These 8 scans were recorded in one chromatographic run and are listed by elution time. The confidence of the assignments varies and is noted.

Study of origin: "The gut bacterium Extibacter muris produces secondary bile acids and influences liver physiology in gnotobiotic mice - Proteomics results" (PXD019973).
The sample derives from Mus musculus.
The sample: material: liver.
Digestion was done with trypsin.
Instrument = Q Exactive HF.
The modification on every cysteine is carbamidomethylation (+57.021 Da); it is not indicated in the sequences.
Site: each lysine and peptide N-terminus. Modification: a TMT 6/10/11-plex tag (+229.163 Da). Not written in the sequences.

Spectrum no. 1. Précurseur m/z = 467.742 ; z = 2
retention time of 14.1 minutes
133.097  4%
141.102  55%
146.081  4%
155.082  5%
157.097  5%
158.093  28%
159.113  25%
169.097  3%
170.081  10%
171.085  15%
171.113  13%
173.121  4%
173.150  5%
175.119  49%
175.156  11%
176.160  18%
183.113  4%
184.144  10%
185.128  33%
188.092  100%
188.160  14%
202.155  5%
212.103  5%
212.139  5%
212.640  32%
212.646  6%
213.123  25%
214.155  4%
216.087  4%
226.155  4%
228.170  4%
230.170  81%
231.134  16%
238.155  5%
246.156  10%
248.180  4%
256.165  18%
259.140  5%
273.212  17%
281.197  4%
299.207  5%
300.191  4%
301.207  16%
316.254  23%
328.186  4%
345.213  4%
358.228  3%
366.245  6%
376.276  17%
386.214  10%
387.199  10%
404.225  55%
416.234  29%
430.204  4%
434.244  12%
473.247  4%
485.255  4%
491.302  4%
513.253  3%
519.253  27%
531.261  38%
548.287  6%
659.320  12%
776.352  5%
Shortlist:
1) GEDAGTR 60%
2) another sequence or form 40%
Annotation:
175.119  y_1
404.225  y_4
519.253  y_5
416.234  b_2
531.261  b_3
659.320  b_5
158.093  y_1-NH3
259.140  y_2-NH3
386.214  y_4-H2O
387.199  y_4-NH3
513.253  b_3-H2O
230.170  cleaved tag

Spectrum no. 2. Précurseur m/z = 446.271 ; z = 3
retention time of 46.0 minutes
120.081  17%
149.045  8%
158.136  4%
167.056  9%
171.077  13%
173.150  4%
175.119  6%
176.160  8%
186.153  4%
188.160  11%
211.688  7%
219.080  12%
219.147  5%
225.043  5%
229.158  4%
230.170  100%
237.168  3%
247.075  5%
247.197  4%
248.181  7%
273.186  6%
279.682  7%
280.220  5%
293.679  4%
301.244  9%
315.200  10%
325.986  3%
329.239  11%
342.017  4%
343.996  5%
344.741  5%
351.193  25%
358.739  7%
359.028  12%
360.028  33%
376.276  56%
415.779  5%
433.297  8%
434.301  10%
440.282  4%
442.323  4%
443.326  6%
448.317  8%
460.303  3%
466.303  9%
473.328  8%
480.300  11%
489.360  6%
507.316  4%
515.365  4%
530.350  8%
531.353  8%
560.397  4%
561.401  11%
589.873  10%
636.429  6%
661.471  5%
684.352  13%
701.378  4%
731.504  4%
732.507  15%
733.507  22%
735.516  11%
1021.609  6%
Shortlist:
1) AREDFIK 80%
2) another sequence or form 20%
Annotation:
376.276  y_1
489.360  y_2
636.429  y_3
229.158  b_2++
293.679  b_3++
701.378  b_4
351.193  b_4++
440.282  b_2-NH3
684.352  b_4-NH3
120.081  imm(F)
230.170  cleaved tag

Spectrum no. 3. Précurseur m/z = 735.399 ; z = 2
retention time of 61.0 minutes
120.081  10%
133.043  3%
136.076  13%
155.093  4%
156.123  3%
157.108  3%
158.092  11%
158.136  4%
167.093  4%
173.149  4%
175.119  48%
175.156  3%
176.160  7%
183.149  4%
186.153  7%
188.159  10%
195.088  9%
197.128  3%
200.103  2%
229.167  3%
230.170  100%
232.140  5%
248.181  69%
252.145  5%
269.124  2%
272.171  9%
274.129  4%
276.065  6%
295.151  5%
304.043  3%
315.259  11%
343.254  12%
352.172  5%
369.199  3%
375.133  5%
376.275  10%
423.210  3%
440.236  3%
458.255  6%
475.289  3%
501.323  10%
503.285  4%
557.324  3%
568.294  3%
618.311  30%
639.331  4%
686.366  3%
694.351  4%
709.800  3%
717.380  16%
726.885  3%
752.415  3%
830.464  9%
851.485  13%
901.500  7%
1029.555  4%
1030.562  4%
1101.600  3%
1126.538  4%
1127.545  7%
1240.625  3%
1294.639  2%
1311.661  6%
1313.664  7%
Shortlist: not identified

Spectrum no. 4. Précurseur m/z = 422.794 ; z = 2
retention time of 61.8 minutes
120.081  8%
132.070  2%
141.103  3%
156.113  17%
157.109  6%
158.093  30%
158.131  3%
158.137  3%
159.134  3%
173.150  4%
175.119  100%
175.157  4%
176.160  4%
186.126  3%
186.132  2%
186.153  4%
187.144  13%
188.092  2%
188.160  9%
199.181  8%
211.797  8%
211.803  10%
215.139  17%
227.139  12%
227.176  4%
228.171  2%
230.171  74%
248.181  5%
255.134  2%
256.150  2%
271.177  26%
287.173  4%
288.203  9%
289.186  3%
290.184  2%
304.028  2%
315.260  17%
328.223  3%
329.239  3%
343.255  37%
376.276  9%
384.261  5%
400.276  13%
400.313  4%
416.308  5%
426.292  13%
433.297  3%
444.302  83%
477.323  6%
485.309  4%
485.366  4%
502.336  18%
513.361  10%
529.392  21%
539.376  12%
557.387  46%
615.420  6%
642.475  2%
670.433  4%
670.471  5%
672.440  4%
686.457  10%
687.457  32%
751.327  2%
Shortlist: not identified

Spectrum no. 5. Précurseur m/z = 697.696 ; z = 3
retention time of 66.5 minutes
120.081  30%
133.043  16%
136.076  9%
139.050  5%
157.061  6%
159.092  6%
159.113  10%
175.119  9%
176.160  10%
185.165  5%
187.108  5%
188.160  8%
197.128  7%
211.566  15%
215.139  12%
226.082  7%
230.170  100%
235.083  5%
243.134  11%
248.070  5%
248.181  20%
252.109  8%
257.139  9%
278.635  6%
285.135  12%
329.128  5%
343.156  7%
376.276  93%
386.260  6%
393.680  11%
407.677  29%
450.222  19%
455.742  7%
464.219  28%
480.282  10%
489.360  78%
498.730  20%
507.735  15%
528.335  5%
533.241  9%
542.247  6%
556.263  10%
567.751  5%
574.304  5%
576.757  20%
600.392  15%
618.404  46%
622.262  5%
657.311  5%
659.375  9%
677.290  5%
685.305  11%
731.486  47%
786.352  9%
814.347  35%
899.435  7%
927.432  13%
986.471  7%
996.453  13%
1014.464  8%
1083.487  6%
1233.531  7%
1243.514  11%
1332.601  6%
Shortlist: no reliable match

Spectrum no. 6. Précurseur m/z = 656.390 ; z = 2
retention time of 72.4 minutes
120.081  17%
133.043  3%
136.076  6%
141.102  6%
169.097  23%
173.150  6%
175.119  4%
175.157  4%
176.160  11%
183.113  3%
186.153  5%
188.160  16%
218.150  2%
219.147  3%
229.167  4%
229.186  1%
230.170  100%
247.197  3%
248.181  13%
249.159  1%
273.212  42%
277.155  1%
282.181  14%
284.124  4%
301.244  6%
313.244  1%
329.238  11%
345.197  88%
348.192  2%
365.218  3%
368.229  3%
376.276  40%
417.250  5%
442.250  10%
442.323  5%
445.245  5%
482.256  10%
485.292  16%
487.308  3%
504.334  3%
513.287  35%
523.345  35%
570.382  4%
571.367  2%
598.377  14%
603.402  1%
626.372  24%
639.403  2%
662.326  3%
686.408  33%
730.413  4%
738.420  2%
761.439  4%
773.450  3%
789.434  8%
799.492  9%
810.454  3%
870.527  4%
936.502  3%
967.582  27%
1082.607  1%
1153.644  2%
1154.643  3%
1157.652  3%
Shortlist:
1) DIIMSFK 30%
2) another sequence or form 70%
Annotation:
376.276  y_1
523.345  y_2
967.582  y_6
345.197  b_1
571.367  b_3
789.434  b_5
936.502  b_6
761.439  a_5
445.245  internal IIMS
120.081  imm(F)
230.170  cleaved tag

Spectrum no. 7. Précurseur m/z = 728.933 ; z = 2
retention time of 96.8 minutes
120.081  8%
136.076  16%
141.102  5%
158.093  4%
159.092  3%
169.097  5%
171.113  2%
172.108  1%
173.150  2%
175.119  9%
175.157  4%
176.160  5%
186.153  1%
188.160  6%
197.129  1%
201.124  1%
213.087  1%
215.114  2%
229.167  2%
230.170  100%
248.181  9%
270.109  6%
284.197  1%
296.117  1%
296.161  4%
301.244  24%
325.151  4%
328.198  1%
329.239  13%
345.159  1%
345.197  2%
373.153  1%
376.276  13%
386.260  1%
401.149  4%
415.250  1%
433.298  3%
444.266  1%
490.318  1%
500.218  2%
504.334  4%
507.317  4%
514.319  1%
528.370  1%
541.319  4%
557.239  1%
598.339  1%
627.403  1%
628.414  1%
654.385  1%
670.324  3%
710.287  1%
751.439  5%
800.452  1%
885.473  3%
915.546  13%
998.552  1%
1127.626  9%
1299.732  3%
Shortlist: unknown

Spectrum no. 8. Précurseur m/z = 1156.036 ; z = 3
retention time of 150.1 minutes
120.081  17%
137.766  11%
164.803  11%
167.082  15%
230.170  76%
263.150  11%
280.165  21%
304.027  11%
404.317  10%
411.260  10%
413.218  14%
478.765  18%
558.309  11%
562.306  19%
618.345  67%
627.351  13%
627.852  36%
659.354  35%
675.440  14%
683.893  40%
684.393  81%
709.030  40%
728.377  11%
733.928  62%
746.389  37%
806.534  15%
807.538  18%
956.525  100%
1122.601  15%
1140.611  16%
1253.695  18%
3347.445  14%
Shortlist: no reliable match